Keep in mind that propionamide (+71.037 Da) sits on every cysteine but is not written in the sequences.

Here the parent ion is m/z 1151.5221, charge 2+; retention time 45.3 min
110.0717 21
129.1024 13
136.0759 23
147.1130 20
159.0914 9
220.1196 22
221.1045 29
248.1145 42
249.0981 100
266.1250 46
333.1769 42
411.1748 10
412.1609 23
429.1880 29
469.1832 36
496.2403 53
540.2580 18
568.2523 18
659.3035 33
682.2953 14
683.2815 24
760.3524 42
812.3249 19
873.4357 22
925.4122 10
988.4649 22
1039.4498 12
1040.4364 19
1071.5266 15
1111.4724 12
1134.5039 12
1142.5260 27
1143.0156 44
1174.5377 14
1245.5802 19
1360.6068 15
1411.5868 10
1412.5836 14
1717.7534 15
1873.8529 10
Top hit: QHYGVDELDAWDITYYGEK 99%
Calculated mass: 2301.0226 Da | Precursor mass error: +3.1 ppm | Explained intensity: 87% | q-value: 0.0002 | Neutral mass: 2301.030 Da | Order taken from the database: Q1-H2, G4-V5, D6-L8, G17-E18
Fragment matches: {"y1": 147.1130, "y3": 333.1769, "y4": 496.2403, "y5": 659.3035, "y6": 760.3524, "y7": 873.4357, "y8": 988.4649, "y9": 1174.5377, "y10": 1245.5802, "y11": 1360.6068, "y14": 1717.7534, "y16": 1873.8529, "b2": 266.1250, "b3": 429.1880, "y1-H2O": 129.1024, "b2-H2O": 248.1145, "b2-NH3": 249.0981, "b3-H2O": 411.1748, "b3-NH3": 412.1609, "b4-NH3": 469.1832, "b5-NH3": 568.2523, "b6-H2O": 682.2953, "b6-NH3": 683.2815, "b7-NH3": 812.3249, "b8-NH3": 925.4122, "b9-H2O": 1039.4498, "b9-NH3": 1040.4364, "b10-NH3": 1111.4724, "b12-H2O": 1411.5868, "b12-NH3": 1412.5836, "prec-NH3++": 1143.0156, "immonium H": 110.0717, "immonium Y": 136.0759, "immonium W": 159.0914}

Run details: Protein cleavage by trypsin. Acquisition instrument: Q Exactive.